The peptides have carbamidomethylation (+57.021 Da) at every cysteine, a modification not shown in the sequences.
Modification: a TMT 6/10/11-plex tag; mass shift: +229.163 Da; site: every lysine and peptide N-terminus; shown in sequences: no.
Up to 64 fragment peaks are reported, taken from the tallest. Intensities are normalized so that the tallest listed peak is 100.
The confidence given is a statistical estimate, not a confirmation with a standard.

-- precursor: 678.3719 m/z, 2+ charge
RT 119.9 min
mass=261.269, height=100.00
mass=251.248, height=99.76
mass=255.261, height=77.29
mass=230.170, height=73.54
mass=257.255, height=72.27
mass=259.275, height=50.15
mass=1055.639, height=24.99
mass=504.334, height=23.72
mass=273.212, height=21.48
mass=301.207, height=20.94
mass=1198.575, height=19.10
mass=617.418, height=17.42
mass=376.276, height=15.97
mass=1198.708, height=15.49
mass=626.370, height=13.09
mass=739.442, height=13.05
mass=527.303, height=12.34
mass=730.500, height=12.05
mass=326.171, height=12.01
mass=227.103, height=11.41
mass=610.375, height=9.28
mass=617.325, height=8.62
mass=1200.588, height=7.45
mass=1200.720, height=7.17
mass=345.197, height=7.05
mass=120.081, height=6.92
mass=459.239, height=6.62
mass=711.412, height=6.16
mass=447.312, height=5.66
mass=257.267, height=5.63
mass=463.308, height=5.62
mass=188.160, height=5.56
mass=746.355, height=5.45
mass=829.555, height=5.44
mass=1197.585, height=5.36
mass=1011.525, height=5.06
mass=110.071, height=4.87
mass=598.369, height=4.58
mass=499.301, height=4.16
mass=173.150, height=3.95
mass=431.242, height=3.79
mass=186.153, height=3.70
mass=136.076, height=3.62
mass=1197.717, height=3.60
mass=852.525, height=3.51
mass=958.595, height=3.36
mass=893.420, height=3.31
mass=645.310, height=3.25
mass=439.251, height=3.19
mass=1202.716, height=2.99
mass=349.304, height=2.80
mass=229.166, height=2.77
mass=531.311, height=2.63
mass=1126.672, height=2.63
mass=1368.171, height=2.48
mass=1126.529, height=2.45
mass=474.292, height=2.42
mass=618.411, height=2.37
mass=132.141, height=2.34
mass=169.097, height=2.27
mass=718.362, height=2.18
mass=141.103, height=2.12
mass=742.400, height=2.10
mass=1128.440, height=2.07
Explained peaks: 376.28 -> y1, 463.31 -> y2, 610.38 -> y3, 711.41 -> y4, 345.20 -> b1, 459.24 -> b2, 645.31 -> b3, 746.36 -> b4, 893.42 -> b5, 431.24 -> a2, 617.33 -> a3, 120.08 -> immonium F, 230.17 -> whole tag
Proposed peptide: DNWTFSK [fairly confident]
Mods: only the fixed ones
Bonds covered: 6 of 6
Organism: Mytilus galloprovincialis
Observed mass: 1354.729 Da
Stretches of unproven order: none
Looks chimeric with: APEVILGAK/2 at m/z 678.44, with 447.31 -> y2, 504.33 -> y3, 527.30 -> b3, 617.42 -> y4, 626.37 -> b4, 730.50 -> y5

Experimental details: The sample was prepared from Mytilus galloprovincialis. Recorded for this sample: run type: fraction series; material: gills; mixed conditions: control, solvent control (acetone) and TDCPP 10 µg/L at 7 and 28 days; extract: high pH reversed-phase peptide fraction; fraction: fraction 6. The protease used was trypsin. Instrument of acquisition: LTQ Orbitrap Elite.